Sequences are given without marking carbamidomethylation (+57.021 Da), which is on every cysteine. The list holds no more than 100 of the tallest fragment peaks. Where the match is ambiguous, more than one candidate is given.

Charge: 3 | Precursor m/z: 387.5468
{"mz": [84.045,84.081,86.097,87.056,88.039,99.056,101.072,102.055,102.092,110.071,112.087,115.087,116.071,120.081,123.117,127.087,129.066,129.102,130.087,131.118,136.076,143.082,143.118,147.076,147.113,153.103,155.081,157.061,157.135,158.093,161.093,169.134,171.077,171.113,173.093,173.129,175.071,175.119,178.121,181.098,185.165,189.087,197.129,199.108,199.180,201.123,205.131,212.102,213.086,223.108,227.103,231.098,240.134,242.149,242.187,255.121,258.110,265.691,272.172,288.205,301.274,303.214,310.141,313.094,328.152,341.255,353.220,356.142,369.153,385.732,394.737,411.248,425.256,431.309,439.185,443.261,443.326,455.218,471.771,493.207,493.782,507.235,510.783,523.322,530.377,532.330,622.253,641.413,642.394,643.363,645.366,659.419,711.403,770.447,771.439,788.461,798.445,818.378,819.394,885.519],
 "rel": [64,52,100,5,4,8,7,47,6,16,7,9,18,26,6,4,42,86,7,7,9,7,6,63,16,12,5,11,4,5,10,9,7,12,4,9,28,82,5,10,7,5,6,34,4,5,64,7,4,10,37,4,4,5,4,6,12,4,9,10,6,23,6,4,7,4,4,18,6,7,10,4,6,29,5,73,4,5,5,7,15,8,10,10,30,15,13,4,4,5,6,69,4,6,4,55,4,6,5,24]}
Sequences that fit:
* SSTPEEVKKR (confident)
Mods: none
Elemental formula: C48H85N15O18
Intensity explained: 48%
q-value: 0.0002
Protein: Cofilin-1 (CFL1, P23528)
Precursor neutral mass: 1159.619 Da
Interpreted peaks: Imm-E-H2O (84.045); Imm-K-NH3 (84.081); Imm-E (102.055); Imm-R-NH3 (112.087); a2 (147.076); b2-H2O (157.061); y1-NH3 (158.093); b2 (175.071); y1 (175.119); b3-H2O (258.110); y4++ (265.691); y2 (303.214); int. TPE-H2O (310.141); int. TPE (328.152); int. PEE (356.142); y6-H2O++ (385.732); y6++ (394.737); y3 (431.309); y7++ (443.261); y8++ (493.782); y4 (530.377); y5-H2O (641.413); y5-NH3 (642.394); y5 (659.419); int. PEEVKK (711.403); y6-H2O (770.447); y6-NH3 (771.439); y6 (788.461); y7 (885.519)

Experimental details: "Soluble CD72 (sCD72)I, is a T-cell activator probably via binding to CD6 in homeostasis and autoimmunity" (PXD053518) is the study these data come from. Material from Homo sapiens was analysed. Sample conditions: material: activated CD4+ T cells; clinical group: healthy; extract: anti-V5 immunoprecipitation, in-gel tryptic digest. The proteins were cleaved with trypsin. Acquisition details: instrument Q Exactive HF, fragmentation HCD.